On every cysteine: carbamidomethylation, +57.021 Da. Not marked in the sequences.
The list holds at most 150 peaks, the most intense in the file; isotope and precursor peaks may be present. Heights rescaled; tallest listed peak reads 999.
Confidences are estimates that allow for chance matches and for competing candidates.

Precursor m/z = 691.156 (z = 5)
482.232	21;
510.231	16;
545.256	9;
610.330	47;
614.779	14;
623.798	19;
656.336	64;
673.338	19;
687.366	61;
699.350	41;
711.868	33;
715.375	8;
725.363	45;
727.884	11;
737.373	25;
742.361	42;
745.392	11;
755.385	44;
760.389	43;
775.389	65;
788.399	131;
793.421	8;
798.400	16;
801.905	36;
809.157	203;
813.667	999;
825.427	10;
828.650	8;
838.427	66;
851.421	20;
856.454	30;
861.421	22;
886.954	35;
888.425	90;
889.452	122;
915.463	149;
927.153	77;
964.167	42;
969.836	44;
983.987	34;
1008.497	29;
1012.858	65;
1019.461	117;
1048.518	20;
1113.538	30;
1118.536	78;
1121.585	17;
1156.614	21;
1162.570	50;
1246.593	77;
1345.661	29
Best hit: TVTNEQLTKLVEEHGAVEKVQVMYDKYSGR, probability 0.99
Mods: none
Formula: C150H243N41O50S
Share of listed intensity explained: 44%
Bond coverage: 21 of 29
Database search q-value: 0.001
Precursor neutral mass: 3450.744 Da
Peak annotations:
  482.232 y4+
  510.231 y8++
  545.256 b5+
  610.330 y5+
  623.798 y10++
  656.336 y17+++
  673.338 y11++
  699.350 y18+++
  725.363 y6+
  737.373 y12++
  742.361 y19+++
  775.389 y20+++
  801.905 y13++
  851.421 y14++
  886.954 y15++
  888.425 y7+
  889.452 y23+++
  915.463 y16++
  927.153 y24+++
  969.836 y25+++
  983.987 y17++
  1012.858 y26+++
  1019.461 y8+
  1048.518 y18++
  1118.536 y9+
  1162.570 y20++
  1246.593 y10+
  1345.661 y11+

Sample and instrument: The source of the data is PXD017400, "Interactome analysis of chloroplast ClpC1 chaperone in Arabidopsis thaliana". The sample material stems from Arabidopsis thaliana. Sample details: material: rosette leaf, StrepTactin affinity eluate. Enzyme used for proteolysis: trypsin. The data come from Q Exactive.